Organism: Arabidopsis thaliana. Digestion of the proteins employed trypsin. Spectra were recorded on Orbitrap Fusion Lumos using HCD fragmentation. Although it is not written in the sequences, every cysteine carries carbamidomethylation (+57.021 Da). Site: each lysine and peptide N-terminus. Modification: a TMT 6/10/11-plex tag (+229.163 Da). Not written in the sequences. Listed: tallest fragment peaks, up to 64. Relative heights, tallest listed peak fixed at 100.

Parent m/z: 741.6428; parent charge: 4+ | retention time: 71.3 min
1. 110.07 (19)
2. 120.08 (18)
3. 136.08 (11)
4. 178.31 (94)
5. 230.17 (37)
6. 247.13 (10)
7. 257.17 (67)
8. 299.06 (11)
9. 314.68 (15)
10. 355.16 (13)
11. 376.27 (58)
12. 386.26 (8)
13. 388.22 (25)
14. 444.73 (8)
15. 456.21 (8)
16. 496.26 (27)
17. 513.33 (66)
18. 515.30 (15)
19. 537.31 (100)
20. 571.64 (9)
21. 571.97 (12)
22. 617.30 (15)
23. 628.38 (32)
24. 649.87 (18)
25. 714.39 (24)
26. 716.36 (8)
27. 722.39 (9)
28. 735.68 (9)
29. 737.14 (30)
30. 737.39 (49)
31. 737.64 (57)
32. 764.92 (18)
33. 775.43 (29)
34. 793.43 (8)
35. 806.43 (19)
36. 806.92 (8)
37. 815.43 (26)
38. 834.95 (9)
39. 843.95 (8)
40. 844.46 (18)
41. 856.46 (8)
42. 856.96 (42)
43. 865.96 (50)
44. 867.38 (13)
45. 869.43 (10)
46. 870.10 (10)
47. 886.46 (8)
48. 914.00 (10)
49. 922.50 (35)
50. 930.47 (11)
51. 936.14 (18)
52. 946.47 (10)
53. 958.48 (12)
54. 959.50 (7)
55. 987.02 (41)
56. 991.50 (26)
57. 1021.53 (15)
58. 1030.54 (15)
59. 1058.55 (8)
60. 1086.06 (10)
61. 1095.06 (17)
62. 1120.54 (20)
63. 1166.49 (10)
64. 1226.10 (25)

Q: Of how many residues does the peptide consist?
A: Number of residues: 19.

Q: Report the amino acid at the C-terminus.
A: The residue is lysine (K).

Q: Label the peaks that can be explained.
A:
376.27: y1
513.33: y2
257.17: y2++
314.68: y3++
775.43: y4
388.22: y4++
991.50: y6
496.26: y6++
1120.54: y7
617.30: b3
716.36: b4
537.31: b5++
649.87: b7++
714.39: b8++
764.92: b9++
815.43: b10++
865.96: b11++
922.50: b12++
987.02: b13++
1030.54: b14++
1095.06: b15++
1226.10: b17++
886.46: y5-H2O
806.43: b10-H2O++
806.92: b10-NH3++
856.96: b11-H2O++
1021.53: b14-H2O++
1086.06: b15-H2O++
737.14: precursor-H2O++++
737.39: precursor-NH3++++
355.16: internal-PQE
456.21: internal-PQET
110.07: Imm-H
120.08: Imm-F
230.17: tag ion
737.64: precursor-NH3++++ 13C

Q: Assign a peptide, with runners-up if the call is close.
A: EEEVKPQETTTLESEFDHK
Probability correct: 99%

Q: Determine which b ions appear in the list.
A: b3, b4, b5, b7, b8, b9, b10, b11, b12, b13, b14, b15 and b17.